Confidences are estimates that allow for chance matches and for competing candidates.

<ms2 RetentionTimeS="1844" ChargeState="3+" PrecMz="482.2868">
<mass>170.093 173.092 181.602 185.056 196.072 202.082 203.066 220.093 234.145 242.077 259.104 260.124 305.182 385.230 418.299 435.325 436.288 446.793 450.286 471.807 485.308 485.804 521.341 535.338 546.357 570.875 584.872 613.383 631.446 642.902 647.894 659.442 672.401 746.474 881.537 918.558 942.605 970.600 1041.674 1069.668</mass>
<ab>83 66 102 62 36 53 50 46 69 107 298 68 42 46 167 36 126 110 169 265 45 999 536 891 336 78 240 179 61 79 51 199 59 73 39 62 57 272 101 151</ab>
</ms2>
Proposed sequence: [+304.2071]-DRLPLAVVGSN
Certainty: high, 99%
Mods: a TMTpro tag on the N-terminus; Elemental formula: C57[13C]7H110N16[15N]2O19; Calculated monoisotopic mass: 1443.8370 Da; Mass error: +1.1 ppm; Cleavages seen: 5 of 10; Taxon: Mus musculus; Measured neutral mass: 1443.839 Da; Residues whose order the peaks leave open: D1-L5, S10-N11
Assignments:
  202.082 y2-H2O
  203.066 y2-NH3
  220.093 y2
  259.104 y3-H2O
  385.230 b4-NH3^2+
  450.286 b5^2+
  485.804 b6^2+
  535.338 b7^2+
  584.872 b8^2+
  613.383 b9^2+
  647.894 b10-H2O^2+
  672.401 b3-NH3
  942.605 a6
  970.600 b6
  1041.674 a7
  1069.668 b7

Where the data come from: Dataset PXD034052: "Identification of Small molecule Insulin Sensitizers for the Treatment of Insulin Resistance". Species sampled: Mus musculus. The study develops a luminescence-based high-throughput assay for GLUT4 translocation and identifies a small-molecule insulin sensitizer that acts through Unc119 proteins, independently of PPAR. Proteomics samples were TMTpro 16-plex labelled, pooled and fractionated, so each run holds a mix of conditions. The sample: multiplex: pooled TMTpro-16plex channels of mixed experimental conditions. The enzyme used for digestion was trypsin. Fragment spectra were generated by HCD and measured on Orbitrap Eclipse.